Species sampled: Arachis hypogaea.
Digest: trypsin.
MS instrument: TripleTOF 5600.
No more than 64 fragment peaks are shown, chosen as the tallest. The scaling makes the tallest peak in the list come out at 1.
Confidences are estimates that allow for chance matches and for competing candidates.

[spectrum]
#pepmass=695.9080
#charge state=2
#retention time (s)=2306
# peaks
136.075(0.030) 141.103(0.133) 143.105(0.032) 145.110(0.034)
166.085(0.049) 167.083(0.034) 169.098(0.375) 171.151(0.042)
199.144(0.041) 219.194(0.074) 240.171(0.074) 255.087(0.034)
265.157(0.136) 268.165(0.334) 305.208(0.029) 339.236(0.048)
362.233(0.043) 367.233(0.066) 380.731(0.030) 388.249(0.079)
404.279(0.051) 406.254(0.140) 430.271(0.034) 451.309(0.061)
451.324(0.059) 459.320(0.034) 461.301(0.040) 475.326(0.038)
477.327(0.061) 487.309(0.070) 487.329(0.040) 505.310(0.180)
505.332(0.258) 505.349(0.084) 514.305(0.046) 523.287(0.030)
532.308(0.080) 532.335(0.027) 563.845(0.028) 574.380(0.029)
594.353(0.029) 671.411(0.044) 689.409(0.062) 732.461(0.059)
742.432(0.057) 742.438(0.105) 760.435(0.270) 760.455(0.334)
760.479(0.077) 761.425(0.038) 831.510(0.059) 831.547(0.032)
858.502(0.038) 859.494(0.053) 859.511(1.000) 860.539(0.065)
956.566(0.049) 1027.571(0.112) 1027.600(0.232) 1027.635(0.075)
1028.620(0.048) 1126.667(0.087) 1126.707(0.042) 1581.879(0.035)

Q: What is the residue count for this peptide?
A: 11 residues long.

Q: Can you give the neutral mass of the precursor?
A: Neutral mass: 1389.801 Da; formula: (m/z − 1.00728) × 2.

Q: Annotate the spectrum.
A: 166.085 y_1, 199.144 internal VV, 268.165 internal AVP, 305.208 intact tag, 367.233 internal VPAV, 406.254 b_1, 477.327 a_2, 487.309 b_2-H2O, 505.332 b_2, 532.308 y_5, 574.380 a_3, 689.409 b_4, 742.438 b_5-H2O, 760.435 b_5, 859.511 b_6, 956.566 b_7, 1027.600 b_8, 1126.667 b_9

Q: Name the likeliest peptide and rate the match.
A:
1. (itraq8)-TVPSAVPAVVF, probability 0.99

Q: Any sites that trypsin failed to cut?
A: No missed cleavages.

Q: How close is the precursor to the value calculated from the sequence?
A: Calculated m/z: 695.9160; error: -11.5 ppm.

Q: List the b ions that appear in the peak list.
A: b1, b2, b4, b5, b6, b7, b8 and b9.

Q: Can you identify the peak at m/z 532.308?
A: It is y_5 at m/z 532.308: the last 5 residues (PAVVF), charge 1+.